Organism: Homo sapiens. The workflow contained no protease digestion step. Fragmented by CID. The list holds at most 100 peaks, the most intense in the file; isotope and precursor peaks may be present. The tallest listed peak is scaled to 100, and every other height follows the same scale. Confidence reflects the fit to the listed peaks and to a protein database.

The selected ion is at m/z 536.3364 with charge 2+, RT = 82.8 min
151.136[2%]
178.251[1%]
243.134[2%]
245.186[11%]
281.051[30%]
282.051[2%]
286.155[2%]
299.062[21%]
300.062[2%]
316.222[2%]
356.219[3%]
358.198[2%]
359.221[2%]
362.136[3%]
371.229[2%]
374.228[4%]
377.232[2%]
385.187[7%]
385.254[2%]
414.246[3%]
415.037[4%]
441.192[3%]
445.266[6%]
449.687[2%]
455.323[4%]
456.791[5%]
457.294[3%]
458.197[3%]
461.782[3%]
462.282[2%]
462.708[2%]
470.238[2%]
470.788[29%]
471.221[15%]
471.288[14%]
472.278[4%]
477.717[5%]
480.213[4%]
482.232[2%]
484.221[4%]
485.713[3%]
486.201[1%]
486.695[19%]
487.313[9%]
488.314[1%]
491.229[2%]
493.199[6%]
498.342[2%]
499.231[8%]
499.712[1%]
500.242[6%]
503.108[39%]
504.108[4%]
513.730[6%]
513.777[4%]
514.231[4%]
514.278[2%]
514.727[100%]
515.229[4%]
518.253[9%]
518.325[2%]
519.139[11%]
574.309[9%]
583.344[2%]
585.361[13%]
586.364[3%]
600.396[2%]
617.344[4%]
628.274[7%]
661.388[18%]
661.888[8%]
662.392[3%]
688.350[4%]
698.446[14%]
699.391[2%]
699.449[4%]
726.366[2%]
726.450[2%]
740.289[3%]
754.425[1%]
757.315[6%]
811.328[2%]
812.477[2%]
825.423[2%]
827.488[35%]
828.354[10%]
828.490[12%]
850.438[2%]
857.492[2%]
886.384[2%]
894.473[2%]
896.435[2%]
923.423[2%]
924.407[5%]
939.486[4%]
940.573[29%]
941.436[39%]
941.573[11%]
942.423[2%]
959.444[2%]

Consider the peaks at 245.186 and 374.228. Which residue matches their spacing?
Observed 129.042, residue mass 129.043, matched to glutamate (E).

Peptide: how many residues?
9 residues long.

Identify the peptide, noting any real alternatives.
KLTEILELL [0.90]; or ITKELIEII [0.05]
Different peptides fit this precursor.

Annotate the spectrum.
mz,ion
245.186,y2
356.219,y3-H2O
374.228,y3
414.246,b7^2+
461.782,b8-H2O^2+
462.282,b8-H2O^2+ isotope
470.788,b8^2+
471.288,b8^2+ isotope
472.278,b4
487.313,y4
488.314,y4 isotope
585.361,b5
586.364,b5 isotope
600.396,y5
698.446,b6
699.449,b6 isotope
812.477,y7-H2O
827.488,b7
828.490,b7 isotope
940.573,b8
941.573,b8 isotope

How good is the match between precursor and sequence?
Computed m/z 536.3366, giving -0.4 ppm error.

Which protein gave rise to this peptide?
Coiled-coil domain-containing protein 93 (CCDC93, Q567U6), residues 26 to 34.

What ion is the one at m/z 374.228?
The peak at m/z 374.228 is y3: the last 3 residues (ELL), charge 1+.